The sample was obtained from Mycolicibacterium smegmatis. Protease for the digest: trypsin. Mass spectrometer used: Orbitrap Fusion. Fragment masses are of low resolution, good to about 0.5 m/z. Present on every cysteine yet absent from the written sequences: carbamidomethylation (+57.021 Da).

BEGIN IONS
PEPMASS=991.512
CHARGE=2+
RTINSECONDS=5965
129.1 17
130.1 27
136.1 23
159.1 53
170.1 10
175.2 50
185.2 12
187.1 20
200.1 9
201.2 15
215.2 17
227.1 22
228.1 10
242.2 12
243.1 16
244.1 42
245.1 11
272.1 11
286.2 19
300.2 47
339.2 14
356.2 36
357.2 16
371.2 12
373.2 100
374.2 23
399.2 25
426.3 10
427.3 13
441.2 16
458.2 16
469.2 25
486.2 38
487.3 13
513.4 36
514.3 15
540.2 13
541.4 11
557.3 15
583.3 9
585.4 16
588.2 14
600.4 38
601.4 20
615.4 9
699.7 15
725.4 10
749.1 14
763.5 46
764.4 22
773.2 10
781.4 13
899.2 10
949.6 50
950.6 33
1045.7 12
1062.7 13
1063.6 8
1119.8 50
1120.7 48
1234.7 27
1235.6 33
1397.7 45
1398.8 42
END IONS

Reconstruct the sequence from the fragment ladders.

The precursor at m/z 991.512, charge 2+, has a neutral mass of 1981.009 Da.

From the C-terminus, the y series, with water plus one proton (19.018) as its origin:
y1 175.2: +156.2 = R
y 513.4: +338.2 = residues left unassigned
y 600.4: +87.0 = S
y 763.5: +163.1 = Y
y 949.6: +186.1 = W
y 1062.7: +113.1 = L/I
y 1119.8: +57.1 = G
y 1234.7: +114.9 = D
y 1397.7: +163.0 = Y
From the last y ion to the intact peptide (MH+): 584.3 = residues left unassigned

b-ion ladder, read starting at the N-terminus, from a single proton (1.007):
b2 244.1: +243.1 = possibly D + K/Q, or E + N, or G + W, or R + S
b3 373.2: +129.1 = E
b4 486.2: +113.0 = L/I
b5 585.4: +99.2 = V

So far the sequence reads {243.1}ELVYDGLWYS{338.2}R, with masses in place of the unread parts. L stands for leucine or isoleucine, which have the same mass.

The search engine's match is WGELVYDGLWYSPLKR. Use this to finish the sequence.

243.1: WG, 243.101 by calculation
338.2: PLK, 338.232 by calculation
Total: 1981.010 Da calculated, 1981.009 Da from the precursor.

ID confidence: almost certain, 99%
Explained peaks: 175.2 = y1+ | 513.4 = y4+ | 600.4 = y5+ | 763.5 = y6+ | 949.6 = y7+ | 1062.7 = y8+ | 1119.8 = y9+ | 1234.7 = y10+ | 1397.7 = y11+ | 749.1 = y12++ | 244.1 = b2+ | 373.2 = b3+ | 486.2 = b4+ | 585.4 = b5+ | 286.2 = y2-NH3+ | 583.3 = y5-NH3+ | 1045.7 = y8-NH3+ | 458.2 = a4+ | 557.3 = a5+ | 136.1 = imm. Y | 374.2 = b3+ isotope | 487.3 = b4+ isotope | 514.3 = y4+ isotope | 601.4 = y5+ isotope | 764.4 = y6+ isotope | 950.6 = y7+ isotope | 1063.6 = y8+ isotope | 1398.8 = y11+ isotope